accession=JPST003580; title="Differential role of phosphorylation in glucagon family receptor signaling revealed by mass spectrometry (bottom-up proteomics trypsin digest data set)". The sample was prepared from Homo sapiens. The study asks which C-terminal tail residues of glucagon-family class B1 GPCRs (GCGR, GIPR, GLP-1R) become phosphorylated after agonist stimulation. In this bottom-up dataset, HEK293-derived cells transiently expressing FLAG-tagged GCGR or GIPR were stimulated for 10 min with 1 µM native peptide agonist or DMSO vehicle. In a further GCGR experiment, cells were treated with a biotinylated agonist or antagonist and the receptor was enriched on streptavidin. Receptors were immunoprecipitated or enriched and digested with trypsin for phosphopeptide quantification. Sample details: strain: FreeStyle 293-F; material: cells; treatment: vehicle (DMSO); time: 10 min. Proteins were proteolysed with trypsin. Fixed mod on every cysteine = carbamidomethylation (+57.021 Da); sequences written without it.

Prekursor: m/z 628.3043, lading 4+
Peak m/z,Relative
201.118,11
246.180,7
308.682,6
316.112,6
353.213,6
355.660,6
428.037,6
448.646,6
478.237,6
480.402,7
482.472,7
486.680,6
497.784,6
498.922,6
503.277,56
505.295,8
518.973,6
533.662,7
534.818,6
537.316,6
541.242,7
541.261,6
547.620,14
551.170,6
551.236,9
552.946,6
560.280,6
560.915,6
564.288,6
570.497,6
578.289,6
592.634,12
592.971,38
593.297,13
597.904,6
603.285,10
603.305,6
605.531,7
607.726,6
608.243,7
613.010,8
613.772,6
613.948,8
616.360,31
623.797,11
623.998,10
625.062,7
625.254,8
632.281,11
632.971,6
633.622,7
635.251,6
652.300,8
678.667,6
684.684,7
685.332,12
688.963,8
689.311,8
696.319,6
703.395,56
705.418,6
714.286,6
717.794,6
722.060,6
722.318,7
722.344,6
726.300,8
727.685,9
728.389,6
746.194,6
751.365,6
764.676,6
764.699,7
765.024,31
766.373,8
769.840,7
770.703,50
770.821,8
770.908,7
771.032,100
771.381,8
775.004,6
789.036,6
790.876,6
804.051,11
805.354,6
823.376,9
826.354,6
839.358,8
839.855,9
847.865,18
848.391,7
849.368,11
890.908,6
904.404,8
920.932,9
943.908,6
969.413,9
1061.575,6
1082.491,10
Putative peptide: TVEEVLGHFGVNESTGLSLEQVK and a calcium ion in place of two protons (+37.947 Da), position not fixed by the fragments
Confidence in the match: fairly high
Species: Homo sapiens
Ions assigned:
246.18 y2
503.28 y4
616.36 y5
308.68 y5(2+)
703.40 y6
1061.58 y10
823.38 y15(2+)
613.95 y17(3+)
684.68 y19(3+)
727.69 y20(3+)
770.70 y21(3+)
728.39 b7
847.87 b16(2+)
904.40 b17(2+)
1082.49 y20-NH3(2+)
839.36 b16-NH3(2+)
623.80 parent-H2O(4+)
771.03 y21(3+) iso1
839.86 b16-NH3(2+) iso1